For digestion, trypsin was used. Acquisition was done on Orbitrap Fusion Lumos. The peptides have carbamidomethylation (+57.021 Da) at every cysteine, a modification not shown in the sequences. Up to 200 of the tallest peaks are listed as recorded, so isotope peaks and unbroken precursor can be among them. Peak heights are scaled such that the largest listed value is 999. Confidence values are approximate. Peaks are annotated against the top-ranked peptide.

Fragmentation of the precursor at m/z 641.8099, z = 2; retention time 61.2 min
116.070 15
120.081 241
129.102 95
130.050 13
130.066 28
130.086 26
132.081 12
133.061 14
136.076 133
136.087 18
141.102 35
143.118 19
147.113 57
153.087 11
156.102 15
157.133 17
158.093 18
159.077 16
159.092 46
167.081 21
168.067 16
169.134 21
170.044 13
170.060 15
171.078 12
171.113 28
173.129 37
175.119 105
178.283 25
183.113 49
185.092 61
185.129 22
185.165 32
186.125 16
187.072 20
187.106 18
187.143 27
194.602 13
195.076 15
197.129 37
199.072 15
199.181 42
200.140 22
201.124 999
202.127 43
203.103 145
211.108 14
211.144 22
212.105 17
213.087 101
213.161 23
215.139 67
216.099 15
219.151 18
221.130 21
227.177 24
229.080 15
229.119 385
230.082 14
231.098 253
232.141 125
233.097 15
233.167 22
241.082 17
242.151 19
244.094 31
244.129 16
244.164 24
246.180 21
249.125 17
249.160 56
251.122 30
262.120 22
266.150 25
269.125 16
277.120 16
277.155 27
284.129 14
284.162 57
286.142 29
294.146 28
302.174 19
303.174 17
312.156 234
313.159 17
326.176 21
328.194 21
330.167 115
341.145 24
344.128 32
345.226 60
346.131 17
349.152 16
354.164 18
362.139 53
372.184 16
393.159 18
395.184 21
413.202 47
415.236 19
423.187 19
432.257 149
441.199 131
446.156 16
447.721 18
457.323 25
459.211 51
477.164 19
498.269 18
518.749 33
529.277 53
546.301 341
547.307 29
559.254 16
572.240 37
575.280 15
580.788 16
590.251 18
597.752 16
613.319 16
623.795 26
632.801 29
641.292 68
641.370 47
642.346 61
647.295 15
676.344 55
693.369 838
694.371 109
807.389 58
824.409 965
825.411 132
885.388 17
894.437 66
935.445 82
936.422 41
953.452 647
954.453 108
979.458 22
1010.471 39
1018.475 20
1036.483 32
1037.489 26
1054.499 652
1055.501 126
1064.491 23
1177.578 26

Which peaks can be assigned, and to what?
y1+ at 175.119 | y2+ at 232.141 | y3+ at 345.226 | y4+ at 432.257 | y5+ at 546.301 | y6+ at 693.369 | y7+ at 824.409 | y8+ at 953.452 | y9+ at 1054.499 | b2+ at 229.119 | b3+ at 330.167 | b4+ at 459.211 | b5+ at 590.251 | y1-NH3+ at 158.093 | y5-NH3+ at 529.277 | y6-NH3+ at 676.344 | y7-NH3+ at 807.389 | y8-H2O+ at 935.445 | y8-NH3+ at 936.422 | y9-H2O+ at 1036.483 | y9-H2O++ at 518.749 | b2-H2O+ at 211.108 | b3-H2O+ at 312.156 | b4-H2O+ at 441.199 | b5-H2O+ at 572.240 | a2+ at 201.124 | a3+ at 302.174 | precursor-H2O++ at 632.801 | LG-CO internal at 143.118 | LG internal at 171.113 | LT-CO internal at 187.143 | LT-H2O internal at 197.129 | TE-CO internal at 203.103 | TE-H2O internal at 213.087 | LT internal at 215.139 | TE internal at 231.098 | FN internal at 262.120 | TEM-H2O internal at 344.128 | FNS internal at 349.152 | TEM internal at 362.139 | MFN internal at 393.159 | imm. F at 120.081 | a2+ M+1 at 202.127 | b3-H2O+ M+1 at 313.159 | y5+ M+1 at 547.307 | y6+ M+1 at 694.371 | y7+ M+1 at 825.411 | y8+ M+1 at 954.453 | y9-H2O+ M+1 at 1037.489 | y9+ M+1 at 1055.501

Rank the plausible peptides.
{"DLTEMFNSLGR": "99%"}

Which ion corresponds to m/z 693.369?
At m/z 693.369 the ion is y6+, which denotes the last 6 residues (FNSLGR), charge 1+.

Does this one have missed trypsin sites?
Zero.